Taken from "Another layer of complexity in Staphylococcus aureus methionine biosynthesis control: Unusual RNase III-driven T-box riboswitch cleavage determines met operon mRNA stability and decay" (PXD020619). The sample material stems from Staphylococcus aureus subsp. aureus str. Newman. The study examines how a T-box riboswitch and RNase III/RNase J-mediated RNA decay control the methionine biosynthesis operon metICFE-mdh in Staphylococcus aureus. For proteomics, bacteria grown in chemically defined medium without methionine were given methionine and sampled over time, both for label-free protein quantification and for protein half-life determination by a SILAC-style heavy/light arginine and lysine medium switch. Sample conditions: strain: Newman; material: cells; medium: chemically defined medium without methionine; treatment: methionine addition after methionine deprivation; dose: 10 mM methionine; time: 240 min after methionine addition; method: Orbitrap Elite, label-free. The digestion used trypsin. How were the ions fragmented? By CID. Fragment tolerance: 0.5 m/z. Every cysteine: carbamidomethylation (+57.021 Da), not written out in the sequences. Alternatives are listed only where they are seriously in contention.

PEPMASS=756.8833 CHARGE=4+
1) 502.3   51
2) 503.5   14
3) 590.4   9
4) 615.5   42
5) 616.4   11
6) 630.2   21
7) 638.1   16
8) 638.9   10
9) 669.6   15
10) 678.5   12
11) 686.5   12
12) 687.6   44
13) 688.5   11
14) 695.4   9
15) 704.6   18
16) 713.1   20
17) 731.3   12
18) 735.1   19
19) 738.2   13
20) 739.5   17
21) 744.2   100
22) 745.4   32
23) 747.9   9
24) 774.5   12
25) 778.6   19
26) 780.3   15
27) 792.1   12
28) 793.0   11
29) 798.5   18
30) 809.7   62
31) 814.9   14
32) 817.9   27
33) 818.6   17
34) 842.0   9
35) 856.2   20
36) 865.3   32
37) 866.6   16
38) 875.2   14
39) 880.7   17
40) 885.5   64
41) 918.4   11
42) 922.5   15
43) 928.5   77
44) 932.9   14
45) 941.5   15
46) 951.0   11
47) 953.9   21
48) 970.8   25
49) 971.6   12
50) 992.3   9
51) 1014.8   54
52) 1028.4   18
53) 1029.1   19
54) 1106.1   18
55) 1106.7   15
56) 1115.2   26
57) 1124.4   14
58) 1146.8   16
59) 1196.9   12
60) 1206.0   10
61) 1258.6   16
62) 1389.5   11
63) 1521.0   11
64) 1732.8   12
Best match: ELESDLKEGCDMMIVKPALSYLDIVR - very high, 99%
Modified residues: only the fixed ones
Elemental formula: C131H218N32O43S3
Measured neutral mass: 3023.504 Da
Residues whose order the peaks leave open: E1-L2, S4-L6, K7-C10, I14-V15, P17-L19, D23-V25
Ions assigned: y4 502.3, y5 615.5, y6 778.6, y7 865.3, y10 1146.8, y11^2 638.1, y13^2 744.2, y14^2 809.7, y15^2 875.2, y16^2 932.9, y20^3 780.3, y23^3 885.5, y24^3 928.5, b11^2 638.9, b12^2 704.6, b20^2 1124.4, b21^2 1206.0, b22^3 842.0, b25^3 951.0, y13-H2O^2 735.1, b11-H2O 1258.6, b20-H2O^2 1115.2, b21-H2O^2 1196.9, b6 or y12^2 687.6, y4 iso1 503.5, y5 iso1 616.4